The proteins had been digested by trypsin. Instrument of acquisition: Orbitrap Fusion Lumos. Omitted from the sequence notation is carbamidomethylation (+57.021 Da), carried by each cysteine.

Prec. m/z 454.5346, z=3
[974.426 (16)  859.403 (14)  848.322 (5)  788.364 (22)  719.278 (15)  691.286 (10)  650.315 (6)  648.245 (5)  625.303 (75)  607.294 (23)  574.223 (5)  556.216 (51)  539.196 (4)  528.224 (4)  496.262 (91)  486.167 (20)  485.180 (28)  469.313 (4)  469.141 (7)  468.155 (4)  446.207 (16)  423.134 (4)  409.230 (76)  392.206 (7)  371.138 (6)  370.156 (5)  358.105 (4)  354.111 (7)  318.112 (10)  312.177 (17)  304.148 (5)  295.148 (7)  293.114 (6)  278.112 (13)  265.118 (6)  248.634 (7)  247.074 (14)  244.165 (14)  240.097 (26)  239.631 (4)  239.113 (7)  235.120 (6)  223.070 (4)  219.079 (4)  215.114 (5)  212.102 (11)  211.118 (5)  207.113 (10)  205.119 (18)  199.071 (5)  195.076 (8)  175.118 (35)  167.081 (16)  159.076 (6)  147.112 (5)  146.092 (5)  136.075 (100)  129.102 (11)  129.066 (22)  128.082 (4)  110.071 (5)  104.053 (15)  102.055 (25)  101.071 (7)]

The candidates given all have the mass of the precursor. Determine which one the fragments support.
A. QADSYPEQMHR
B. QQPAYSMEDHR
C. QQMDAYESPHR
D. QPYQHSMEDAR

Selected: C, QQMDAYESPHR.

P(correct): 0.99
Fragment matches: Y immonium = 136.075 | y4 = 496.262 | y3 = 409.230 | y5 = 625.303 | b5-H2O = 556.216 | y1 = 175.118 | b4-H2O = 485.180 | b2-NH3 = 240.097 | E immonium = 102.055 | y5-H2O = 607.294 | y6 = 788.364 | b4-NH3 = 486.167 | y3++ = 205.119 | y2 = 312.177 | y8 = 974.426 | M immonium = 104.053 | b6-H2O = 719.278 | internal-MD = 247.074 | y7 = 859.403 | internal-MDA = 318.112 | b2-H2O = 239.113 | y4++ = 248.634 | y2-NH3 = 295.148 | a1 = 101.071 | y3-NH3 = 392.206 | b3-NH3 = 371.138 | internal-YE-CO = 265.118 | internal-YE = 293.114 | internal-PH = 235.120 | H immonium = 110.071 | b7-H2O = 848.322 | b3-H2O = 370.156 | y5-H2O++ = 304.148 | b5 = 574.223 | internal-MD-CO = 219.079 | y4-H2O++ = 239.631